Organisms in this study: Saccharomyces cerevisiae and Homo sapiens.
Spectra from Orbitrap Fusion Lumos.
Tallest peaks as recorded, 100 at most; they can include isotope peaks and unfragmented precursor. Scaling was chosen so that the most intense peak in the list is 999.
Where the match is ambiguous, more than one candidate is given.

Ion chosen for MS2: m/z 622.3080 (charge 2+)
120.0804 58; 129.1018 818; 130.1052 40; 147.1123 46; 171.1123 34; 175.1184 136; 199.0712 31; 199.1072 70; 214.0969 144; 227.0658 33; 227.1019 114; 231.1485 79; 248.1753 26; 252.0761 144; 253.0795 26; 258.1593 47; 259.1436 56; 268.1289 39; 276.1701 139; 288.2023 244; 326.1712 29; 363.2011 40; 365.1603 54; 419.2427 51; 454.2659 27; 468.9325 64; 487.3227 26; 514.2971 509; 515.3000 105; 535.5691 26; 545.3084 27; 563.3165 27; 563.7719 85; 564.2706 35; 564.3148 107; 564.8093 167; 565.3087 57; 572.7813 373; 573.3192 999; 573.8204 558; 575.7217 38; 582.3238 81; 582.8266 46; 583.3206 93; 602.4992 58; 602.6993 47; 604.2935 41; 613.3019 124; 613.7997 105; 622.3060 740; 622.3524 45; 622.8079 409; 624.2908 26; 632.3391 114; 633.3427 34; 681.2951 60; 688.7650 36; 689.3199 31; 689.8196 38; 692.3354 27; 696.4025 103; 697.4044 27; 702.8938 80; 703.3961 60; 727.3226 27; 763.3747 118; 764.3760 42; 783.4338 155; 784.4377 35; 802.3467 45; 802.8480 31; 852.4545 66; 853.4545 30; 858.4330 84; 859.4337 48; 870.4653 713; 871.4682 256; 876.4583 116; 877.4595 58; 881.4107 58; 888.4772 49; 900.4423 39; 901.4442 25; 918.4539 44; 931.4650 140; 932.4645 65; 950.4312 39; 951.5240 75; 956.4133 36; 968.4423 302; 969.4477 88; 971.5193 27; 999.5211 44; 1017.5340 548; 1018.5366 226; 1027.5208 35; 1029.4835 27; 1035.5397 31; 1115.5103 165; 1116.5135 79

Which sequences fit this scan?
KFSSLS(ph)PELR
How sure: 99%

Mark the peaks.
p-H3PO4++	573.3192
p++	622.3060
y8-H3PO4	870.4653
p-H3PO4++ isotope	573.8204
y9-H3PO4	1017.5340
y4	514.2971
p++ isotope	622.8079
y8	968.4423
y8-H3PO4 isotope	871.4682
y2	288.2023
y9-H3PO4 isotope	1018.5366
y9	1115.5103
y7-H3PO4	783.4338
b2	276.1701
y1	175.1184
p-H2O++	613.3019
b6-H3PO4	632.3391
int. PE	227.1019
y4 isotope	515.3000
p-H2O++ isotope	613.7997
y6-H3PO4	696.4025
y5-H3PO4	583.3206
y8 isotope	969.4477
b8-H3PO4	858.4330
y9 isotope	1116.5135
int. PE-CO	199.1072
y5	681.2951
immonium F	120.0804
y7	881.4107
b2-NH3	259.1436
b8-H3PO4 isotope	859.4337
b2-H2O	258.1593
b3	363.2011
y8-H2O	950.4312
b8	956.4133
y7-H3PO4 isotope	784.4377
b6-H3PO4 isotope	633.3427
b9-H3PO4	971.5193
b5-H2O	545.3084
y6-H3PO4 isotope	697.4044
b5	563.3165
a2	248.1753

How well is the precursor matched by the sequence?
The error is +0.4 ppm relative to the theoretical m/z of 622.3078.

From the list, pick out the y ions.
y1, y2, y4, y5, y7, y8 and y9.

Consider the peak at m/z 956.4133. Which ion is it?
The peak at m/z 956.4133 is b8: the first 8 residues (KFSSLSPE), charge 1+.